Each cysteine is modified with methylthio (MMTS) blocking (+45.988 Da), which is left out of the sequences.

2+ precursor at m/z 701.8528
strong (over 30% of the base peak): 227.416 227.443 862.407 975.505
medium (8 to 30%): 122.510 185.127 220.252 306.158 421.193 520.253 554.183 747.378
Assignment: IADQLDNIVDMR
Est. probability: 99%
Modified residues: none | Elemental formula: C58H99N17O21S | Mass error: -0.8 ppm | Protein: DNA polymerase epsilon catalytic subunit A (POLE, Q07864) | Protein's organism: Homo sapiens
Peaks accounted for: b2 185.13, y2 306.16, y4 520.25, y6 747.38, y7 862.41

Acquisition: The biological material was derived from Homo sapiens. The study introduces a peroxisome-targeted 3XHA epitope tag (PEROXO-Tag) and an anti-HA immunoprecipitation workflow for rapid isolation of peroxisomes from HEK293T cells, characterised by proteomics. Recorded for this sample: strain: HEK293T; material: whole-cell lysate; extract: none (whole-cell digest); pool: Control-PEROXO and HA-PEROXO cells combined, high pH fractionated. Proteins were proteolysed with trypsin. Tandem mass spectra were obtained on Q Exactive HF-X.